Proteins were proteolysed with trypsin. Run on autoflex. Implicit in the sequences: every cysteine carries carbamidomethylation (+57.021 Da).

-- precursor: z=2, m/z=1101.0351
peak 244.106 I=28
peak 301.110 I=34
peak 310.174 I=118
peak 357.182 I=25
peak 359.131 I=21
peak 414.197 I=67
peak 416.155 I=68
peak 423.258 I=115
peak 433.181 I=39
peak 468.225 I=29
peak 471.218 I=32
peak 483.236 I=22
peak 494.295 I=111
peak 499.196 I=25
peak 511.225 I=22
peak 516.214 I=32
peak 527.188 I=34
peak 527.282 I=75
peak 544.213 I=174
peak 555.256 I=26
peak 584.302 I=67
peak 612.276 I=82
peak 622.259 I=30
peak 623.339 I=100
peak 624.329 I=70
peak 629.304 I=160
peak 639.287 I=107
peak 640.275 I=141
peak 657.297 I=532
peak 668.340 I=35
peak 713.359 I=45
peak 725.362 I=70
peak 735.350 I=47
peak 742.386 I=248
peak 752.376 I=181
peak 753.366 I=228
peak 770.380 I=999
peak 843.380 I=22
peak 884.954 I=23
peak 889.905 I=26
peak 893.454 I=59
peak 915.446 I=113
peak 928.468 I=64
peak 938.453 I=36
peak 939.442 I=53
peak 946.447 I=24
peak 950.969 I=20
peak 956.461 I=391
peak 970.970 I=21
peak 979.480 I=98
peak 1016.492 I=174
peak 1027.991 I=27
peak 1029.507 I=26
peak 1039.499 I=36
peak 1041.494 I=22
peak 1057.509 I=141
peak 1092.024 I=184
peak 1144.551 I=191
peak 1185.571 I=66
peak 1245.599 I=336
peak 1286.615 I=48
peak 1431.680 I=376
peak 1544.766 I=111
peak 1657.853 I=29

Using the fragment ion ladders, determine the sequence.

The precursor at m/z 1101.0351 with charge 2+ has a neutral mass of 2200.056 Da.

y series, read from the C-terminus, beginning at water plus a proton (19.018):
y2 310.174: +291.156 = possibly K + Y
y3 423.258: +113.084 = L/I
y4 494.295: +71.037 = A
y5 623.339: +129.044 = E
y6 752.376: +129.037 = E
y7 915.446: +163.070 = Y
y8 1016.492: +101.046 = T
y9 1144.551: +128.059 = Q
y10 1245.599: +101.048 = T
y11 1431.680: +186.081 = W
y12 1544.766: +113.086 = L/I
y13 1657.853: +113.087 = L/I
What is left from the last y ion to MH+: 543.21 = residues left unassigned

Starting from a proton (1.007), the b series reads from the N-terminus:
b2 244.106: +243.099 = possibly D + Q, or E + N, or G + W
b4 416.155: +172.049 = possibly D + G
b5 544.213: +128.058 = Q
b6 657.297: +113.084 = L/I
b7 770.380: +113.083 = L/I
b8 956.461: +186.081 = W
b9 1057.509: +101.048 = T
b10 1185.571: +128.062 = Q
b11 1286.615: +101.044 = T

Result: (243.099 Da)(172.049 Da)QLLWTQTYEEAL(291.156 Da), incomplete where a mass is shown. I and L are not distinguished.

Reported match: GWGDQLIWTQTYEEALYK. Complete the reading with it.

243.099 = GW (calculated 243.101)
172.049 = GD (calculated 172.048)
291.156 = YK (calculated 291.158)
The peptide's calculated mass is 2200.048 Da.

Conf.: 0.99
Assignments: 770.380 b7, 657.297 b6, 956.461 b8, 1431.680 y11, 1245.599 y10, 742.386 a7, 1144.551 y9, 1092.024 prec-H2O^2, 752.376 y6, 544.213 b5, 1016.492 y8, 629.304 a6, 640.275 b6-NH3, 1057.509 b9, 310.174 y2, 423.258 y3, 915.446 y7, 494.295 y4, 1544.766 y12, 639.287 b6-H2O, 623.339 y5, 979.480 y16^2, 416.155 b4, 414.197 internal GDQL, 1185.571 b10, 928.468 a8, 893.454 y14^2, 939.442 b8-NH3, 1286.615 b11, 735.350 y6-NH3, 1039.499 b9-H2O, 938.453 b8-H2O, 527.188 b5-NH3, 1657.853 y13, 244.106 b2, 1029.507 a9, 970.970 y16-NH3^2, 950.969 y15^2